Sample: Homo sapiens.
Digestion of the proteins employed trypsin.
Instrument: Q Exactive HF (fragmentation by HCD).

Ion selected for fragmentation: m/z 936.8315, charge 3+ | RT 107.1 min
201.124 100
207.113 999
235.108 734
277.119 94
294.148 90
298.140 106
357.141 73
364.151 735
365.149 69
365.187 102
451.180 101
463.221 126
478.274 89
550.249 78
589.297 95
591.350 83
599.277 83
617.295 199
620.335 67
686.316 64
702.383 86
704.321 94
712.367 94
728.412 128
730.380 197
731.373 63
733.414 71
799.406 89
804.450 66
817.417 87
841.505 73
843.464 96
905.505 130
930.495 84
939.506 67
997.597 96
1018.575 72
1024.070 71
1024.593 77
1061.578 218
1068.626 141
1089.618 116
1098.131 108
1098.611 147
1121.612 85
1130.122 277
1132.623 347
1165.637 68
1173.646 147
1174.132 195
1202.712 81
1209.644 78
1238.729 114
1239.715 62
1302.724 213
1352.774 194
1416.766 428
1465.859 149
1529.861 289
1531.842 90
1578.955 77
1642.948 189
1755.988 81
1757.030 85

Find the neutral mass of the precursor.
A neutral mass of 2807.473 Da follows from (m/z − 1.00728) × 3.

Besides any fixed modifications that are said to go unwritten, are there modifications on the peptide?
Yes, the peptide bears oxidation on M25.

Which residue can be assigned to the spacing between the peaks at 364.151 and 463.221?
With a residue mass of 99.068, valine (V) matches the gap of 99.070.

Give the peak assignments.
294.148 y2, 365.187 y3, 478.274 y4, 591.350 y5, 728.412 y6, 841.505 y7, 1061.578 y9, 1132.623 y10, 1302.724 y12, 1416.766 y13, 1529.861 y14, 1642.948 y15, 1755.988 y16, 1024.070 y19^2, 1130.122 y21^2, 1173.646 y22^2, 235.108 b2, 364.151 b3, 463.221 b4, 550.249 b5, 277.119 y2-NH3, 1068.626 y10-CH4SO, 1238.729 y12-CH4SO, 1352.774 y13-CH4SO, 1465.859 y14-CH4SO, 1121.612 y21-NH3^2, 207.113 a2, 357.141 internal-SPDG, 617.295 internal-PDGSFL

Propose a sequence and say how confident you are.
#1 SFEVSPDGSFLLINGIAGYLHLLAM[+15.9949]K (prob. 0.99)

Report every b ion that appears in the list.
b2, b3, b4 and b5.